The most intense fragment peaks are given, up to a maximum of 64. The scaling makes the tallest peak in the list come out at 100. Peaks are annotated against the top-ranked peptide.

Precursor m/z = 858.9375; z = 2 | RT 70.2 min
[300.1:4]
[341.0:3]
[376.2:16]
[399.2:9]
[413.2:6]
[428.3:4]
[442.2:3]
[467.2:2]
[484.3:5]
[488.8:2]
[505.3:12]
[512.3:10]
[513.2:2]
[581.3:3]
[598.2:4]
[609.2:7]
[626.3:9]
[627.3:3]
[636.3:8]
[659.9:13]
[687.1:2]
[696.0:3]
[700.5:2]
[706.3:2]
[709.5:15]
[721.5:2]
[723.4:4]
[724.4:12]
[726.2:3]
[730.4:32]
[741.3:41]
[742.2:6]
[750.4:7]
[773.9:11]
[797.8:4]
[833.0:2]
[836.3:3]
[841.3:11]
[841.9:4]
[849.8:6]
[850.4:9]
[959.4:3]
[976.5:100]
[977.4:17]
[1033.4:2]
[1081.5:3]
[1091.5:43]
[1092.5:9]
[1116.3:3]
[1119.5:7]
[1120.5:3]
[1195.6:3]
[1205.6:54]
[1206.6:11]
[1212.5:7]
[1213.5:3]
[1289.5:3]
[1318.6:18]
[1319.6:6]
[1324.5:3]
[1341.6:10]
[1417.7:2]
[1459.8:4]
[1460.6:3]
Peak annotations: y6 = 976.5, y8 = 1205.6, y7 = 1091.5, b7 = 741.3, y9 = 1318.6, y6 M+1 = 977.4, y1 = 376.2, y10++ = 709.5, y9++ = 659.9, b7-NH3 = 724.4, y2 = 505.3, y8 M+1 = 1206.6, y11++ = 773.9, b5 = 512.3, b12 = 1341.6, b6 = 626.3, y7 M+1 = 1092.5, b4 = 399.2, y3 = 636.3, y4 = 750.4, b11 = 1212.5, b6-NH3 = 609.2, b7 M+1 = 742.2, y9 M+1 = 1319.6, a5 = 484.3, b3 = 300.1, b7-H2O = 723.4, b10 = 1081.5, b11-NH3 = 1195.6, y6-NH3 = 959.4, b12-NH3 = 1324.5, b11 M+1 = 1213.5, b6 M+1 = 627.3, b5 M+1 = 513.2, y6++ = 488.8, y10 = 1417.7
Putative peptide: VAEVLNDPENMEK[TMT6plex] (prob. 0.99)
Molecular formula: C70[13C]4H122N17[15N]O26S
Theoretical neutral mass: 1715.8603 Da
Precursor mass error: +0.1 ppm
Matched intensity: 78%
Bonds covered: 10 of 12
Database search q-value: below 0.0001
From protein: Kinesin light chain 1 (KLC1, Q07866)
Position in protein: 506-518
Residues the ladder does not order: V1-A2, P8-E9

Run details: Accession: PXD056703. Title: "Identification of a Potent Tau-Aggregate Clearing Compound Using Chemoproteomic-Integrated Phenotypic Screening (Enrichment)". The sample was prepared from Homo sapiens. Sample details: strain: SH-SY5Y; material: cell lysate; extract: streptavidin enrichment of probe-labelled proteins. Peptides were generated by digestion with trypsin. The peptide ions were fragmented by CID; the mass spectrometer was Orbitrap Fusion Lumos. Fragment tolerance: 0.5 m/z.